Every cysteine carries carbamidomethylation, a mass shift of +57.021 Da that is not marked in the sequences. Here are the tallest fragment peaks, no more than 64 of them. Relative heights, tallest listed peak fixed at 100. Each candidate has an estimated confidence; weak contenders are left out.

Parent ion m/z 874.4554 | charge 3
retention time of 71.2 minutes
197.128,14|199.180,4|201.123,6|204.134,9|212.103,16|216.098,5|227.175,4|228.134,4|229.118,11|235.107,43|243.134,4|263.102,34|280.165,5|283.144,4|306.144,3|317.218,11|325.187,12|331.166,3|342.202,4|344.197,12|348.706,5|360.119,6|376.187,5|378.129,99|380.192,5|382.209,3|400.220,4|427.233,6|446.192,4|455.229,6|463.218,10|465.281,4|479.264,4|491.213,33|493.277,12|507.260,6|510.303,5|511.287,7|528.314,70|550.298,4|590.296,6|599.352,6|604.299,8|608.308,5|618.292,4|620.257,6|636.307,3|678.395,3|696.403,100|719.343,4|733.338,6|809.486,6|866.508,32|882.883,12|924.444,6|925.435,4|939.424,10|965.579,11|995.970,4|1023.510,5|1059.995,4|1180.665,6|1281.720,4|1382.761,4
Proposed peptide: DFDLIEPVFYTTSQVGIPAPNLGK [very high]
Modified residues: none
Molecular formula: C122H185N27O37
Theoretical neutral mass: 2620.3425 Da
Precursor mass error: +0.7 ppm
Backbone bonds with an ion: 16 of 23
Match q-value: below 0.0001
Taxon: Aliivibrio salmonicida
Residues the ladder does not order: D1-F2, P7-Y10, S13-Q14, P20-N21, G23-K24
Identified fragments:
m/z 204.134: y(2)
m/z 317.218: y(3)
m/z 528.314: y(5)
m/z 599.352: y(6)
m/z 696.403: y(7)
m/z 348.706: y(7)^2
m/z 809.486: y(8)
m/z 866.508: y(9)
m/z 965.579: y(10)
m/z 1180.665: y(12)
m/z 1281.720: y(13)
m/z 1382.761: y(14)
m/z 263.102: b(2)
m/z 378.129: b(3)
m/z 491.213: b(4)
m/z 604.299: b(5)
m/z 733.338: b(6)
m/z 511.287: y(5)-NH3
m/z 360.119: b(3)-H2O
m/z 235.107: a(2)
m/z 463.218: a(4)
m/z 197.128: int PV
m/z 199.180: int LI-CO
m/z 201.123: int DL-CO
m/z 212.103: int PN
m/z 216.098: int SQ
m/z 227.175: int LI
m/z 228.134: int QV
m/z 229.118: int DL
m/z 243.134: int IE
m/z 325.187: int PNL
m/z 342.202: int DLI
m/z 344.197: int PVF
m/z 376.187: int FDL
m/z 380.192: int PAPN
m/z 382.209: int PNLG
m/z 493.277: int PAPNL
m/z 507.260: int PVFY
m/z 550.298: int PAPNLG
m/z 608.308: int PVFYT

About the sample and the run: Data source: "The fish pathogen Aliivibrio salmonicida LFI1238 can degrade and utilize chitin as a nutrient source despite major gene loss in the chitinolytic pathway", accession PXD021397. Sample: Aliivibrio salmonicida LFI1238. Conditions of this sample: strain: LFI1238; medium: minimal medium with 1% beta-chitin as sole carbon source; time: mid-exponential phase. Protease: trypsin. Spectra from Q Exactive, fragmentation method HCD.